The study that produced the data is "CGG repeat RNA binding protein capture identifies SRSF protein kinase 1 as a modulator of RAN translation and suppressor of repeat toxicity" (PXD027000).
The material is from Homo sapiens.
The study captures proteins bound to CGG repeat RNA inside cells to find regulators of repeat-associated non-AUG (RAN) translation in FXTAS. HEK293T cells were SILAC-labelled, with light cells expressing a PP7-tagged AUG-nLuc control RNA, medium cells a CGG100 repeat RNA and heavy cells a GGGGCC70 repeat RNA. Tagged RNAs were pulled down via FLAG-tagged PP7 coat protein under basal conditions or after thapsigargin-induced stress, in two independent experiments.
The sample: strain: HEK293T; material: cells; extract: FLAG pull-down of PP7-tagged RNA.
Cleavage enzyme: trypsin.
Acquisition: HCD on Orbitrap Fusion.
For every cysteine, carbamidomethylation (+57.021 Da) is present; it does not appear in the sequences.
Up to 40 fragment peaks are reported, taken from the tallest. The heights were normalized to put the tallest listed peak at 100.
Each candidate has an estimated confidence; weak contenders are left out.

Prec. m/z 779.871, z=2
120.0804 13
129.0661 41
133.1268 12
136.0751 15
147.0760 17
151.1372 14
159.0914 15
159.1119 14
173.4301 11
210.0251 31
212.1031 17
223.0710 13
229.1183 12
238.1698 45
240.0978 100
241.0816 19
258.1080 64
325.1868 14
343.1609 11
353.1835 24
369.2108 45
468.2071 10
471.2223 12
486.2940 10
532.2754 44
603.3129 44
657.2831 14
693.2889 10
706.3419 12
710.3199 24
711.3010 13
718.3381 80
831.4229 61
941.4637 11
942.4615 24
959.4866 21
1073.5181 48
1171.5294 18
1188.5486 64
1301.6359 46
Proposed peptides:
#1 EQLDNQLDAYMSK[Label:2H(4)] (0.99)
Chemical formula: C65H99[2H]4N17O25S; Monoisotopic mass: 1557.7283 Da; Share of listed intensity explained: 80%; Cleavages seen: 11 of 12; From protein: Chromatin target of PRMT1 protein (CHTOP, Q9Y3Y2); Protein's organism: Homo sapiens; Residues whose order the peaks leave open: E1-Q2
Peaks accounted for: y1-H2O at 133.1268 | immonium Y at 136.0751 | y1 at 151.1372 | int(LD) at 229.1183 | y2 at 238.1698 | b2-H2O at 240.0978 | b2-NH3 at 241.0816 | b2 at 258.1080 | int(LDN) at 343.1609 | b3-H2O at 353.1835 | y3 at 369.2108 | b4-H2O at 468.2071 | int(QLDN) at 471.2223 | y4 at 532.2754 | y5 at 603.3129 | y12-H2O++ at 706.3419 | b6-H2O at 710.3199 | b6-NH3 at 711.3010 | y6 at 718.3381 | y7 at 831.4229 | y8-H2O at 941.4637 | y8-NH3 at 942.4615 | y8 at 959.4866 | y9 at 1073.5181 | y10-NH3 at 1171.5294 | y10 at 1188.5486 | y11 at 1301.6359